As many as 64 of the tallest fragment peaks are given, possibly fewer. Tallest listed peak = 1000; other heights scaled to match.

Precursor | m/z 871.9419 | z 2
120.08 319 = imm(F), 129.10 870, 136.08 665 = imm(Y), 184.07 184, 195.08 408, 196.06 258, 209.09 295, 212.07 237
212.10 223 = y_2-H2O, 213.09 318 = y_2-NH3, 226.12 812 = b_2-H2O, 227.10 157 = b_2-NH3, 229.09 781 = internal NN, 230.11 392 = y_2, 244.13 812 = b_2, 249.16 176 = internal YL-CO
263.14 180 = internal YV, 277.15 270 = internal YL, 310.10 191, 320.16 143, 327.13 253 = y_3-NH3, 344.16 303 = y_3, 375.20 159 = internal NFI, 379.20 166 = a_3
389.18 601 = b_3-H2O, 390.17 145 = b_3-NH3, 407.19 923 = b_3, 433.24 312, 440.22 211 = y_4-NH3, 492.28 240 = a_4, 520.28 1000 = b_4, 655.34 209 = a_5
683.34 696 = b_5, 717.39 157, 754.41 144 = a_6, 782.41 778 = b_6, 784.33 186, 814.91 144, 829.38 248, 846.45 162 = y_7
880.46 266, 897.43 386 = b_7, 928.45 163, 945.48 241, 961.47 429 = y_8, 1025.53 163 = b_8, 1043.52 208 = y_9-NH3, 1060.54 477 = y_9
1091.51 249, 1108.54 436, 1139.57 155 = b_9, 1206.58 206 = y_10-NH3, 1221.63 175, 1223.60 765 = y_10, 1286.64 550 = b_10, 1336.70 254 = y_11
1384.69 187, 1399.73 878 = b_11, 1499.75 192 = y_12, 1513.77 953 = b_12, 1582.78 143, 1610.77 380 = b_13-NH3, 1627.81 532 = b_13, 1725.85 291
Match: DKYLYVDKNFINNP - 0.99
Calculated mass: 1741.8675 Da; Error: +1.0 ppm; From protein: Myosin-9 (MYH9, P35579); Protein's organism: Homo sapiens; Stretches of unproven order: D1-K2

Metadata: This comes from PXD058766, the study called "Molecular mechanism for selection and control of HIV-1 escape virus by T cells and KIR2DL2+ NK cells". Species in the dataset: Homo sapiens and Human immunodeficiency virus 1. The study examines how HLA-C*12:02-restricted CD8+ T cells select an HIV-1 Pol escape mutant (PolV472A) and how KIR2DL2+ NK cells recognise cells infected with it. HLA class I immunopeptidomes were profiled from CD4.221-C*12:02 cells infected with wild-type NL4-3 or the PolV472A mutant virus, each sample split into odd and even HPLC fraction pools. Sample conditions: strain: CD4.221-C*12:02; material: B lymphoblastoid cells; treatment: HIV-1 NL4-3 PolV472A infection; genotype: virus Pol V472A mutant; time: 3 days post infection; extract: HLA class I peptides (W6/32 immunoprecipitation); fraction: odd fraction pool. Keep in mind that nobody digested this sample with a protease before measuring it. These spectra were measured on Q Exactive HF.